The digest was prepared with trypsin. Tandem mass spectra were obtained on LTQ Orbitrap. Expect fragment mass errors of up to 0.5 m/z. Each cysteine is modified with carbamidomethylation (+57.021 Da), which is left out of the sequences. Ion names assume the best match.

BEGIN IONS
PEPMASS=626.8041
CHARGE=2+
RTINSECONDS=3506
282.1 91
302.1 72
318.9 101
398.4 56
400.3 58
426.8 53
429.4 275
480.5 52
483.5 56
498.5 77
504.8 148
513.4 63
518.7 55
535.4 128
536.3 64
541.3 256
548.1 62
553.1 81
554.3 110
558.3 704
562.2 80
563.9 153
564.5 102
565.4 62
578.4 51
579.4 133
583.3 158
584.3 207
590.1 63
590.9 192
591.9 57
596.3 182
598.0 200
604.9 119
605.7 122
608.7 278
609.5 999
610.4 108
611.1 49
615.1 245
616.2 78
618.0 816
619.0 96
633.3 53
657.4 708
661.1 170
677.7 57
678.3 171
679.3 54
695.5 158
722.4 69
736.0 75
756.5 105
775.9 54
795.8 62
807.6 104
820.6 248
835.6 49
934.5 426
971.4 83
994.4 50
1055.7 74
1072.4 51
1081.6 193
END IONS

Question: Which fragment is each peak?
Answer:
282.1  y2
429.4  y3
558.3  y4
657.4  y5
820.6  y6
934.5  y7
1081.6  y8
596.3  b5
695.5  b6
971.4  b8
1072.4  b9
302.1  b3-NH3
578.4  b5-H2O
579.4  b5-NH3
678.3  b6-NH3
541.3  y8++ or y4-NH3
618.0  parent-H2O++
679.3  b6-NH3 iso1

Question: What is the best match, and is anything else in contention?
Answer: GNFNYVEFTR(+6) (prob. 99%)

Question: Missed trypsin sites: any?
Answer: None were missed.

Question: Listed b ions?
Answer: b5, b6, b8 and b9.

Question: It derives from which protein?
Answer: Myosin regulatory light polypeptide 9 (Myl9, Q9CQ19), residues 152 to 161.